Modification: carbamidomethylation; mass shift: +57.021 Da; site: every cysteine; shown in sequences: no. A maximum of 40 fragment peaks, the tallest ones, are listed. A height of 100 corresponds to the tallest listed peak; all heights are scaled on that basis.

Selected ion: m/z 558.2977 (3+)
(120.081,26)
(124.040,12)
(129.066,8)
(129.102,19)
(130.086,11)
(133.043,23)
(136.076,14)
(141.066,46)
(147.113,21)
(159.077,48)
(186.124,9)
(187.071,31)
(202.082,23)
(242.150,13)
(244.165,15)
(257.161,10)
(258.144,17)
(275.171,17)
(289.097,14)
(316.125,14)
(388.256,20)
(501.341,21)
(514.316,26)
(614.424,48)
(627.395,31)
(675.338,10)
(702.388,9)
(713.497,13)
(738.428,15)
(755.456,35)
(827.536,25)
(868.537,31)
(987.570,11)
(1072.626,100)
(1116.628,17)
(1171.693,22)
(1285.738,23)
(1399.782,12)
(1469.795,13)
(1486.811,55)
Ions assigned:
  1072.626 y9
  1486.811 y13
  159.077 a2
  755.456 y6
  187.071 b2
  868.537 y7
  627.395 y5
  120.081 imm F
  1285.738 y11
  202.082 int SN
  1171.693 y10
  147.113 y1
  129.102 y1-18
  738.428 y6-17
  244.165 y2
  316.125 int SNN
  1469.795 y13-17
  242.150 int IQ
  1399.782 y12
  130.086 y1-17
Call: GESNNVGFIQLNRPK
Assignment confidence: secure
Alternatives: none
Mods: none
Elemental formula: C72H117N23O23
Theoretical neutral mass: 1671.8693 Da
Precursor mass error: +1.2 ppm
Cleavages seen: 10 of 14
Source protein: Enoyl-CoA hydratase, mitochondrial (NEMVEDRAFT_v1g108550, A7S886)
Taxon: Nematostella vectensis
Precursor neutral mass: 1671.871 Da
Order taken from the database: G1-E2, G7-F8, L11-R13

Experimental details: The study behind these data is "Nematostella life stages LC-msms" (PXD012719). Species sampled: Nematostella vectensis. The protease used was trypsin. Instrument = Q Exactive. Fragment peaks have been charge-reduced to 1+ wherever their charge could be determined.